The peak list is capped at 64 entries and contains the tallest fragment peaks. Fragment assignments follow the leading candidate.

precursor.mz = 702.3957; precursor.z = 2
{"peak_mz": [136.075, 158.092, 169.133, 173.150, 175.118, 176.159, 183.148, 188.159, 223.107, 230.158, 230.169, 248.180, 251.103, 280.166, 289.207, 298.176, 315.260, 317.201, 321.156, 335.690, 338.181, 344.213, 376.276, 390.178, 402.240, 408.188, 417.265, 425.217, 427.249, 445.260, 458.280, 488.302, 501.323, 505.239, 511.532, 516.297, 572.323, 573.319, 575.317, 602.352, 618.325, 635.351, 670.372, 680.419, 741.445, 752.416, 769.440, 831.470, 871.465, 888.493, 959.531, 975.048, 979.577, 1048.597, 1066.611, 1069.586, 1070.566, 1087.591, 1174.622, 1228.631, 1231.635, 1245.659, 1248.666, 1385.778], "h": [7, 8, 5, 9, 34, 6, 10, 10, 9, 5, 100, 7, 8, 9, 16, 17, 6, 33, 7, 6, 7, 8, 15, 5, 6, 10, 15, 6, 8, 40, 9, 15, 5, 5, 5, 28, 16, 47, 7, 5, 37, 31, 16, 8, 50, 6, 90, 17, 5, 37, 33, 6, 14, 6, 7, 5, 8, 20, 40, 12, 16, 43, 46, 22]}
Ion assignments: 175.118 (y_1), 338.181 (y_2), 425.217 (y_3), 635.351 (y_5), 831.470 (y_7), 888.493 (y_8), 959.531 (y_9), 1087.591 (y_10), 317.201 (b_1), 445.260 (b_2), 516.297 (b_3), 573.319 (b_4), 670.372 (b_5), 769.440 (b_6), 979.577 (b_8), 1066.611 (b_9), 158.092 (y_1-NH3), 321.156 (y_2-NH3), 408.188 (y_3-NH3), 618.325 (y_5-NH3), 871.465 (y_8-NH3), 1069.586 (y_10-H2O), 1070.566 (y_10-NH3), 427.249 (b_2-H2O), 752.416 (b_6-NH3), 1048.597 (b_9-H2O), 289.207 (a_1), 417.265 (a_2), 488.302 (a_3), 741.445 (a_6), 223.107 (int(SY-CO)), 251.103 (int(SY)), 280.166 (int(PLS-H2O)), 298.176 (int(PLS)), 136.075 (Imm-Y), 230.169 (tag ion)
Proposed peptide: [+229.1629]-SQAGPVPLSYR (0.99)
Calculated monoisotopic mass: 1402.7772 Da
Precursor mass error: -0.2 ppm
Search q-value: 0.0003
Precursor neutral mass: 1402.777 Da
Order not shown by the fragments: P7-L8

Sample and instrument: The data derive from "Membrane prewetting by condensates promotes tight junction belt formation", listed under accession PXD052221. The sample was prepared from Canis lupus familiaris. Sample conditions: strain: MDCK-II. The proteins had been digested by trypsin. The experiment used Orbitrap Fusion Lumos as its mass spectrometer.